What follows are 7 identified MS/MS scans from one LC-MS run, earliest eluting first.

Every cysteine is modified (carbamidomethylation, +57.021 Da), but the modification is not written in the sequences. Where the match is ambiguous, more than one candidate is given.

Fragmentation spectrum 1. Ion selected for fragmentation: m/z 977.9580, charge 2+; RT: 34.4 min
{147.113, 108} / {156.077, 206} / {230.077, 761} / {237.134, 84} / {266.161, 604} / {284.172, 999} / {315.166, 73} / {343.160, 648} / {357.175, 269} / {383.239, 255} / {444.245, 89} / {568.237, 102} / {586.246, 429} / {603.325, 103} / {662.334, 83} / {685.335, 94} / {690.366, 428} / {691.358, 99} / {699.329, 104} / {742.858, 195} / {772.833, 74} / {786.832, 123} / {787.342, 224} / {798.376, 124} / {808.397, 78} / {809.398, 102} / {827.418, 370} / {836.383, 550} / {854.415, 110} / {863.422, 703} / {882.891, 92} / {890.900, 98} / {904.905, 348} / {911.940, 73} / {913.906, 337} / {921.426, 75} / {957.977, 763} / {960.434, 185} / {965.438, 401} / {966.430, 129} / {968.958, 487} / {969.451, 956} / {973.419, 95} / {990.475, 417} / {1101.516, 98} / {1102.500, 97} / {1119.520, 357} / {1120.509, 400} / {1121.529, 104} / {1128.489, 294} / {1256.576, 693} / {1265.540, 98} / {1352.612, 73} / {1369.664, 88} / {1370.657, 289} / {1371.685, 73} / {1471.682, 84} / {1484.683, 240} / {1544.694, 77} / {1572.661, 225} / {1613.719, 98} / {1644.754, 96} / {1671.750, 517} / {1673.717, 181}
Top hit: NDIQDLHEYHSGYVHK (prob. 99%)
Theoretical neutral mass: 1953.8969 Da
Precursor mass error: +2.3 ppm
Bond coverage: 13 of 15
Protein: Probable helicase senataxin (SETX, Q7Z333)
Matched peaks: {"y1": 147.113, "b2": 230.077, "VH internal": 237.134, "y2-H2O": 266.161, "y2": 284.172, "a3": 315.166, "b3": 343.160, "DIQ internal": 357.175, "y3": 383.239, "b5-H2O": 568.237, "b5": 586.246, "y5": 603.325, "y11^2": 685.335, "y6": 690.366, "b6": 699.329, "y12^2": 742.858, "b13^2": 786.832, "y13-NH3^2": 798.376, "a7": 808.397, "y7-H2O": 809.398, "y7": 827.418, "b7": 836.383, "y14-H2O^2": 854.415, "y14^2": 863.422, "b15^2": 904.905, "y15-H2O^2": 911.940, "b8": 965.438, "precursor-H2O^2": 968.958, "precursor-NH3^2": 969.451, "y8": 990.475, "y9-H2O": 1101.516, "y9-NH3": 1102.500, "y9": 1119.520, "b9": 1128.489, "y10": 1256.576, "b10": 1265.540, "b11": 1352.612, "y11": 1369.664, "y12": 1484.683, "b13": 1572.661, "b14": 1671.750}

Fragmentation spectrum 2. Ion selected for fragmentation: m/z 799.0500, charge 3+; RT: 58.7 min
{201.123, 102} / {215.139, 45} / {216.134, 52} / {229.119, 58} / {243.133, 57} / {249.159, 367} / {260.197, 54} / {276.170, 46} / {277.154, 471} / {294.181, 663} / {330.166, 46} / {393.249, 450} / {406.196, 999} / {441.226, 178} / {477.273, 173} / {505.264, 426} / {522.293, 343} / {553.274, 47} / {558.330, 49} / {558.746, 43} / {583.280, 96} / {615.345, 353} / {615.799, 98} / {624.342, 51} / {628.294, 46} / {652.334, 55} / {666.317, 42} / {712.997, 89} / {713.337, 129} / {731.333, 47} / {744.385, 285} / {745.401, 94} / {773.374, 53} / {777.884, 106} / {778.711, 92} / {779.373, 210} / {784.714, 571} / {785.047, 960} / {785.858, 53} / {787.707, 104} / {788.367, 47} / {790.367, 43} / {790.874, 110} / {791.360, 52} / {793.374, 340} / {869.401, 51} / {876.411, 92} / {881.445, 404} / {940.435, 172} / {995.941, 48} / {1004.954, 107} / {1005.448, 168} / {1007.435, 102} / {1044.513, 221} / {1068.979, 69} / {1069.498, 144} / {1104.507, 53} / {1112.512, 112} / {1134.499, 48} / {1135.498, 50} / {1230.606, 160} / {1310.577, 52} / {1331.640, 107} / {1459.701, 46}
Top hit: (+43.01)-KSKEEYQQTWYHEGPNSLK (prob. 99%)
Theoretical neutral mass: 2394.1240 Da
Precursor mass error: +1.7 ppm
Bond coverage: 12 of 18
Protein: U4/U6 small nuclear ribonucleoprotein Prp4 (PRPF4, O43172)
Matched peaks: {"y2": 260.197, "y8^2": 441.226, "y5": 558.330, "b9^2": 583.280, "y6": 615.345, "y10^2": 615.799, "b5-NH3": 628.294, "y11^2": 666.317, "y7": 744.385, "y13-NH3^2": 785.858, "b6-H2O": 790.367, "b6-NH3": 791.360, "precursor-NH3^3": 793.374, "y8": 881.445, "y15^2": 940.435, "y16-H2O^2": 995.941, "y16^2": 1004.954, "y16^2 13C": 1005.448, "y9": 1044.513, "y18^2": 1112.512, "y10": 1230.606, "y11": 1331.640, "y12": 1459.701}

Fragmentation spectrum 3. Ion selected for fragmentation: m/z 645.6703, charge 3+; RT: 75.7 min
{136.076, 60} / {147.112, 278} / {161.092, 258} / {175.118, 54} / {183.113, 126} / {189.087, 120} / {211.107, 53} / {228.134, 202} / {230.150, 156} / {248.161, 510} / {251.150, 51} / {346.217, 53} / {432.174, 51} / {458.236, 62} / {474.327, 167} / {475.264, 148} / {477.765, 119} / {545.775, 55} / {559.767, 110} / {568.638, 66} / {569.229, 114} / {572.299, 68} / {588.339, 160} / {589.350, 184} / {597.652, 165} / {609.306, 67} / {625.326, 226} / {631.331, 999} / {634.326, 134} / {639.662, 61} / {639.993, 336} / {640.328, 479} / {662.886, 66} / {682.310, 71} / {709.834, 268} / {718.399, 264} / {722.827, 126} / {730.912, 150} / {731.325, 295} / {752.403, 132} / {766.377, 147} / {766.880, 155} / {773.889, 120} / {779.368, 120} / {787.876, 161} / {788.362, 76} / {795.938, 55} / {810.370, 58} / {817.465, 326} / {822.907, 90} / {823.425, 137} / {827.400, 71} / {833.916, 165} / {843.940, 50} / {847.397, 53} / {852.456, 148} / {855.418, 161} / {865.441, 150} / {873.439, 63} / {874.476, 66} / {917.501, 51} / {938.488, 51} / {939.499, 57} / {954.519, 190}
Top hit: (+43.01)-TSNEHLQKHVEDLLTK (prob. 85%); or TSNEHLQK(+43.01)HVEDLLTK (prob. 15%)
These differ only in where the modification sits.
Theoretical neutral mass: 1933.9858 Da
Precursor mass error: +1.7 ppm
Bond coverage: 11 of 15
Protein: Nucleoprotein TPR (TPR, P12270)
Matched peaks, assuming the first: {"y1": 147.112, "y2-H2O": 230.150, "y2": 248.161, "y4": 474.327, "y8^2": 477.765, "b9^2": 559.767, "y14^3": 568.638, "y5": 589.350, "y15^3": 597.652, "b10^2": 609.306, "precursor-H2O^3": 639.662, "precursor-NH3^3": 639.993, "precursor-NH3^3 13C": 640.328, "y6": 718.399, "b12-NH3^2": 722.827, "y12^2": 730.912, "b13-NH3^2": 779.368, "b13^2": 787.876, "y7": 817.465, "y14-NH3^2": 843.940, "y14^2": 852.456, "y8": 954.519}

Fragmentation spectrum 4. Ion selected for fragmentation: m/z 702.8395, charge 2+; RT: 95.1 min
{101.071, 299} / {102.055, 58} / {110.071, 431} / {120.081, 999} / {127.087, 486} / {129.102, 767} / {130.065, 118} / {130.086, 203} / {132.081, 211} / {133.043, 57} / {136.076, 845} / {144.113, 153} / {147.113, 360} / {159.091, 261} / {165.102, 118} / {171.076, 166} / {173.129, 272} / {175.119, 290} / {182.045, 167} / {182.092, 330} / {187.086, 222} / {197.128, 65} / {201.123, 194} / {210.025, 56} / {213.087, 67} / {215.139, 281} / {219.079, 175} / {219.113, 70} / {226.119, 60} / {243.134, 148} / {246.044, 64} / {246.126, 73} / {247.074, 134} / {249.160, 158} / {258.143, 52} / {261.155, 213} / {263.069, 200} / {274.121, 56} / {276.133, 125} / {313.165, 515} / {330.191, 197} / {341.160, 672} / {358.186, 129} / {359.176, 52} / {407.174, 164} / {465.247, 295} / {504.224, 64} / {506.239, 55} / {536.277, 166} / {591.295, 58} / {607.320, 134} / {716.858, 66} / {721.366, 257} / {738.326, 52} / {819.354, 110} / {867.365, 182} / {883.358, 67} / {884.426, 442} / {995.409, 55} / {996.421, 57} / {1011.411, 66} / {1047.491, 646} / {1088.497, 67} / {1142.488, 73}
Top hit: (+43.01)-KWYYNAAGFNK (prob. 98%)
Theoretical neutral mass: 1403.6622 Da
Precursor mass error: +1.6 ppm
Bond coverage: 8 of 10
Protein: Cytochrome b-c1 complex subunit 7 (UQCRB, P14927)
Matched peaks: {"F immonium": 120.081, "y1-H2O": 129.102, "y1-NH3": 130.086, "Y immonium": 136.076, "a1": 144.113, "y1": 147.113, "W immonium": 159.091, "y2": 261.155, "AGF internal": 276.133, "a2": 330.191, "b2-NH3": 341.160, "b2": 358.186, "y4": 465.247, "b3-NH3": 504.224, "y5": 536.277, "y6": 607.320, "y7": 721.366, "y8": 884.426, "y9": 1047.491}

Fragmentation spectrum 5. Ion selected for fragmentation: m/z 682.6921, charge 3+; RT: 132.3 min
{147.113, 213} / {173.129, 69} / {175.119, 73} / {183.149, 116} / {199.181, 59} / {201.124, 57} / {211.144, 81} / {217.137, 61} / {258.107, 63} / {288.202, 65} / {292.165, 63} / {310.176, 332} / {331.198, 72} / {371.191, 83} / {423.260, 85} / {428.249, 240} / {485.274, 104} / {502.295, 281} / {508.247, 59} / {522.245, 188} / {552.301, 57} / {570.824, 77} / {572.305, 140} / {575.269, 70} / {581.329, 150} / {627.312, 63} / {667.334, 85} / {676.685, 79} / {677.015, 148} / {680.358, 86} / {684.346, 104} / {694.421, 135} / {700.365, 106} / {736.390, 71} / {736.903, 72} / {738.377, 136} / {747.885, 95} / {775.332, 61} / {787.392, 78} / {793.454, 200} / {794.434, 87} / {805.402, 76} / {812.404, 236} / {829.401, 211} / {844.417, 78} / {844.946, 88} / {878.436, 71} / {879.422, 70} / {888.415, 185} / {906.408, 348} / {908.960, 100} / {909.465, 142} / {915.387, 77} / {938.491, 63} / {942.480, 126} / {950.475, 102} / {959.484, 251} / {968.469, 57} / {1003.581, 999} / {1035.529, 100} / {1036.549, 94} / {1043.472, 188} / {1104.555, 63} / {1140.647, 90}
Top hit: KTETDMSLHPLLQEIYK (prob. 99%)
Theoretical neutral mass: 2045.0503 Da
Precursor mass error: +2.0 ppm
Bond coverage: 11 of 16
Protein: Peroxisome proliferator-activated receptor gamma (PPARG, P37231)
Matched peaks: {"y1": 147.113, "SL-CO internal": 173.129, "PL-CO internal": 183.149, "SL internal": 201.124, "PL internal": 211.144, "QE internal": 258.107, "y2-H2O": 292.165, "y2": 310.176, "a3": 331.198, "LQE internal": 371.191, "y3": 423.260, "y8^2": 502.295, "b9^2": 522.245, "y4": 552.301, "y9^2": 570.824, "b5": 575.269, "PLLQE internal": 581.329, "b11^2": 627.312, "precursor-H2O^3": 676.685, "precursor-NH3^3": 677.015, "y5": 680.358, "b13^2": 747.885, "b7-H2O": 775.332, "b14^2": 812.404, "b8-H2O": 888.415, "y15^2": 908.960, "y15^2 13C": 909.465, "b16^2": 950.475, "y16^2": 959.484, "y8": 1003.581, "b9": 1043.472, "y9": 1140.647}

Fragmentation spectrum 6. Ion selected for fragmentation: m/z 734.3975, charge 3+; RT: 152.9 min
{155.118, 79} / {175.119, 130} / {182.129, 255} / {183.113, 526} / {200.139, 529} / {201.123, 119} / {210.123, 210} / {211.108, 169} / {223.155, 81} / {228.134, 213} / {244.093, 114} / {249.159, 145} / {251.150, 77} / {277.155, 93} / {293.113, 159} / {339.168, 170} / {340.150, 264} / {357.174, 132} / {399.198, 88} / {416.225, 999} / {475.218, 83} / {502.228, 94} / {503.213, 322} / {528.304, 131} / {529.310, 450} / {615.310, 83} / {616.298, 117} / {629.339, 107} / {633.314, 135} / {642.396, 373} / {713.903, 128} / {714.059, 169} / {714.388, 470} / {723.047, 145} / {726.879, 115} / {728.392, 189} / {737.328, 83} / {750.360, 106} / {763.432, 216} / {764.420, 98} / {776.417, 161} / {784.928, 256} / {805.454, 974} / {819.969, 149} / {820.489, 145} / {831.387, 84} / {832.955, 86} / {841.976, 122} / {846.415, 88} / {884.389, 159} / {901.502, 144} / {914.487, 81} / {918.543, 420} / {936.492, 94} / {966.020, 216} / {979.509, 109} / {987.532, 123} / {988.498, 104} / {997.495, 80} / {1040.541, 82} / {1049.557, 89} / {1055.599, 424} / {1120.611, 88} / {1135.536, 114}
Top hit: QVEYLVNEK(+43.01)HIYLLPSGR (prob. 99%)
Theoretical neutral mass: 2200.1641 Da
Precursor mass error: +3.0 ppm
Bond coverage: 10 of 17
Protein: Aspartate aminotransferase, cytoplasmic (GOT1, P17174)
Matched peaks: {"y1": 175.119, "a2": 200.139, "b2-H2O": 210.123, "b2-NH3": 211.108, "HI-CO internal": 223.155, "b2": 228.134, "NE internal": 244.093, "YL-CO internal": 249.159, "HI internal": 251.150, "YL internal": 277.155, "EY internal": 293.113, "b3-H2O": 339.168, "b3-NH3": 340.150, "b3": 357.174, "y4-NH3": 399.198, "y4": 416.225, "b4-H2O": 502.228, "b4-NH3": 503.213, "y9^2": 528.304, "y5": 529.310, "b5-H2O": 615.310, "b5-NH3": 616.298, "b5": 633.314, "y6": 642.396, "b6-H2O": 714.388, "y12-NH3^2": 726.879, "precursor-H2O^3": 728.392, "y13-NH3^2": 776.417, "y13^2": 784.928, "y7": 805.454, "y14-NH3^2": 832.955, "y8-NH3": 901.502, "y15-NH3^2": 914.487, "y8": 918.543, "y16^2": 987.532, "y9": 1055.599}

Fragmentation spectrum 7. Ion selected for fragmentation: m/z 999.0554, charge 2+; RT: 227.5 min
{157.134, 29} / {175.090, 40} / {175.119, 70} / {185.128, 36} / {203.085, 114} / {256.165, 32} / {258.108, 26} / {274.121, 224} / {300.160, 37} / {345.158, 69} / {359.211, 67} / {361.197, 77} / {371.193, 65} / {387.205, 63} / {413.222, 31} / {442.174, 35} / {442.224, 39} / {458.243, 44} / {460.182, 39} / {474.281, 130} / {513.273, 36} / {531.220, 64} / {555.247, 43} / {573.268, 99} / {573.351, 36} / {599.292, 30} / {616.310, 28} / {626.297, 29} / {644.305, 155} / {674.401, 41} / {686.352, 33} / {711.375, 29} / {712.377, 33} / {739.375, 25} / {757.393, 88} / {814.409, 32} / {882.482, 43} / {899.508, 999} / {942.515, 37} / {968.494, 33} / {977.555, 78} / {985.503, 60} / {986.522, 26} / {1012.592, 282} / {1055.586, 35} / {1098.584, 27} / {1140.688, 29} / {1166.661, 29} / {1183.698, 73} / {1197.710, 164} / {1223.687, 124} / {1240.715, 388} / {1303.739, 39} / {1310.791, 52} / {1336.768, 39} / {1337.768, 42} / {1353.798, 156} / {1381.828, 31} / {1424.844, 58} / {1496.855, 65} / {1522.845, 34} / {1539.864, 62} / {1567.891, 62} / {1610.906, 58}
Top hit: AMAIADALGK(+43.01)IPQTVLWR (prob. 99%)
Theoretical neutral mass: 1996.0928 Da
Precursor mass error: +1.7 ppm
Bond coverage: 15 of 17
Matched peaks: {"AI-CO internal": 157.134, "a2": 175.090, "y1": 175.119, "AI internal": 185.128, "b2": 203.085, "AIA internal": 256.165, "ADA internal": 258.108, "b3": 274.121, "a4": 359.211, "y2": 361.197, "AIAD internal": 371.193, "b4": 387.205, "b5": 458.243, "y3": 474.281, "b6": 573.268, "y4": 573.351, "a7": 616.310, "b7-H2O": 626.297, "b7": 644.305, "y5": 674.401, "b8-H2O": 739.375, "b8": 757.393, "b9": 814.409, "y7-NH3": 882.482, "y7": 899.508, "b10-NH3": 968.494, "b10": 985.503, "y8": 1012.592, "b11": 1098.584, "y9-NH3": 1166.661, "y9": 1183.698, "y10-NH3": 1223.687, "y10": 1240.715, "y11-NH3": 1336.768, "y11-NH3 13C": 1337.768, "y11": 1353.798, "y12": 1424.844, "y13-NH3": 1522.845, "y13": 1539.864, "y14": 1610.906}

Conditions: This one is from Homo sapiens. The sample: strain: LoVo. For digestion, trypsin was used. Note that fragmentation was by HCD.